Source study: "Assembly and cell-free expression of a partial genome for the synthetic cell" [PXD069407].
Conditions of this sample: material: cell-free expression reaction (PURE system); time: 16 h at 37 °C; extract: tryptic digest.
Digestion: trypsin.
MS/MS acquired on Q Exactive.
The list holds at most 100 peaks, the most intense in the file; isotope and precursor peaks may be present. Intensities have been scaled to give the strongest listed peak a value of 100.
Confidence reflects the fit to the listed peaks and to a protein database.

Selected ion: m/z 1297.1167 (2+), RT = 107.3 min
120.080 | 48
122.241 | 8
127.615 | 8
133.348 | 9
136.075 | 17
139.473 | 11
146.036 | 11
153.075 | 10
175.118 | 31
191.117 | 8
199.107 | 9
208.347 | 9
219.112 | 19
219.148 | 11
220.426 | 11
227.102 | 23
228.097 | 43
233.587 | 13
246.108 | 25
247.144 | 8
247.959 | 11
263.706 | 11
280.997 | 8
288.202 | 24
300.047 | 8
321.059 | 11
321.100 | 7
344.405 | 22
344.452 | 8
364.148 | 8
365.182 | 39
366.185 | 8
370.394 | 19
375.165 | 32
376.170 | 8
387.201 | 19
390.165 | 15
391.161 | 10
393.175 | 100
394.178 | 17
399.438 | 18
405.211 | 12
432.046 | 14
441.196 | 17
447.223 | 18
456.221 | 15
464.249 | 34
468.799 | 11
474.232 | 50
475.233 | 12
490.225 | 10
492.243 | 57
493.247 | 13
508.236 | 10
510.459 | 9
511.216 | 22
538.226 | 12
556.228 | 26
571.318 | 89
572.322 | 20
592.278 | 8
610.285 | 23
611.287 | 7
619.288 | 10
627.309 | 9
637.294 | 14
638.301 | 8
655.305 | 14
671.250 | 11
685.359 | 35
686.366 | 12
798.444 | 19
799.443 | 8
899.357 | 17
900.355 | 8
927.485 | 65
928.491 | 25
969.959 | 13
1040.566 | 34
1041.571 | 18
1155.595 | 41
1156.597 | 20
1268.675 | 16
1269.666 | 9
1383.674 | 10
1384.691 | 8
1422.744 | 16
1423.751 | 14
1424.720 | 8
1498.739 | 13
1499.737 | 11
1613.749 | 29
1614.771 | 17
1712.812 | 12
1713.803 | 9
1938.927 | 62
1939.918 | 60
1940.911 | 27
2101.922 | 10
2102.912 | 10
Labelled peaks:
| m/z | ion |
|---|---|
| 175.12 | y1 +R |
| 288.20 | y2 +L |
| 571.32 | y5 +PAD |
| 685.36 | y6 +N |
| 798.44 | y7 +I |
| 927.49 | y8 +E |
| 1040.57 | y9 +I |
| 1155.60 | y10 +D |
| 1268.68 | y11 +I |
| 1498.74 | y13 +DD |
| 1613.75 | y14 +D |
| 1712.81 | y15 +V |
| 1938.93 | y17 +PE |
| 969.96 | y17++ |
| 246.11 | b3 +SSA |
| 393.18 | b4 +F |
| 492.24 | b5 +V |
| 655.31 | b6 +Y |
| 228.10 | b3-H2O |
| 375.17 | b4-H2O |
| 474.23 | b5-H2O |
| 637.29 | b6-H2O |
| 365.18 | a4 |
| 464.25 | a5 |
| 627.31 | a6 |
| 191.12 | int. AF-CO |
| 199.11 | int. PE-CO |
| 219.11 | int. AF |
| 219.15 | int. FV-CO |
| 227.10 | int. PE |
| 247.14 | int. FV |
| 390.17 | int. YPE |
| 405.21 | int. SAFV |
| 441.20 | int. PEVD |
| 671.25 | int. PEVDDD |
| 120.08 | immonium F |
| 136.08 | immonium Y |
| 366.19 | a4 isotope |
| 376.17 | b4-H2O isotope |
| 394.18 | b4 isotope |
| 475.23 | b5-H2O isotope |
| 493.25 | b5 isotope |
| 572.32 | y5 isotope |
| 638.30 | b6-H2O isotope |
| 686.37 | y6 isotope |
| 799.44 | y7 isotope |
| 928.49 | y8 isotope |
| 1041.57 | y9 isotope |
| 1156.60 | y10 isotope |
| 1499.74 | y13 isotope |
| 1713.80 | y15 isotope |
| 1939.92 | y17 isotope |
| 1940.91 | y17 2nd isotope |
Plausible peptides:
1) SSAFVYPEVDDDIDIEINPADLR, probability 99%
PTMs: none
Monoisotopic mass: 2592.2231 Da
Mass error: -1.7 ppm
Cleavages seen: 16 of 22
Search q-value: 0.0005
Observed mass: 2592.219 Da
Peptide ends: one end was not made by the enzyme
Order not shown by the fragments: S1-A3, P7-E8, P19-D21